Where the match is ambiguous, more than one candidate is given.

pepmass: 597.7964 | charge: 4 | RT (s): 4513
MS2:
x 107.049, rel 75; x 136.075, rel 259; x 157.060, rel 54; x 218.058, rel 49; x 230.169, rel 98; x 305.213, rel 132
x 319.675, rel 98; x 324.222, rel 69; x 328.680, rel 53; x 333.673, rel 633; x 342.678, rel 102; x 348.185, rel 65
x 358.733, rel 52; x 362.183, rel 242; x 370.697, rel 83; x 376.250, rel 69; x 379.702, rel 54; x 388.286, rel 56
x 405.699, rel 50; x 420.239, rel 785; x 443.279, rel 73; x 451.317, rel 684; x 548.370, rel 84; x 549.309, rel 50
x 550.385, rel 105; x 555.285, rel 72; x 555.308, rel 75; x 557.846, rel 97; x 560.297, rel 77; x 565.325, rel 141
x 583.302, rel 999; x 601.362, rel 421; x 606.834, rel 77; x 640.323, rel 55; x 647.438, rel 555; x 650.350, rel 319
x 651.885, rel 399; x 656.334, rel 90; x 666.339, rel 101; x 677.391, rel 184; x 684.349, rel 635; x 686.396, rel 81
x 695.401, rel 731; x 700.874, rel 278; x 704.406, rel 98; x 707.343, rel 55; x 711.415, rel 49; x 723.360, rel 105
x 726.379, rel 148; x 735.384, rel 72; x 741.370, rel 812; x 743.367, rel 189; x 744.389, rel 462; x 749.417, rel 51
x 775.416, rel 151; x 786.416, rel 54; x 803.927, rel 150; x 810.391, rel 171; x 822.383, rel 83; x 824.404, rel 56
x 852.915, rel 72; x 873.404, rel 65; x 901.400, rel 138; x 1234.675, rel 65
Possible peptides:
1. (+304.21)-DYTGC(+57.02)STSERLS(+79.97)PVK(+304.21): 98%
Elemental formula: C86[13C]14H165N22[15N]4O36PS; Matched intensity: 72%
Fragment matches:
imm(Y)	136.075
int GC(+57.02)	218.058
tag ion	305.213
y3++	324.222
y4-H3PO4++	358.733
b1	420.239
y1	451.317
y2	550.385
a2	555.308
y7-H3PO4++	557.846
b2	583.302
y8-H3PO4++	601.362
y7++	606.834
y3	647.438
y8++	650.350
y9-H3PO4++	651.885
b3-H2O	666.339
b3	684.349
y10-H3PO4++	695.401
y9++	700.874
b4-H2O	723.360
y10-H2O++	735.384
b4	741.370
y10++	744.389
y11-H3PO4++	775.416
y12-H3PO4++	803.927
b12-H3PO4++	822.383
y11++	824.404
y12++	852.915
a5	873.404
b5	901.400

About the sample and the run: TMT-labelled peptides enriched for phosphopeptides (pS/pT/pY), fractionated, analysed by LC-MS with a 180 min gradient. Experimental condition: fraction: 6. Cleavage enzyme: trypsin. Precursors were fragmented using HCD.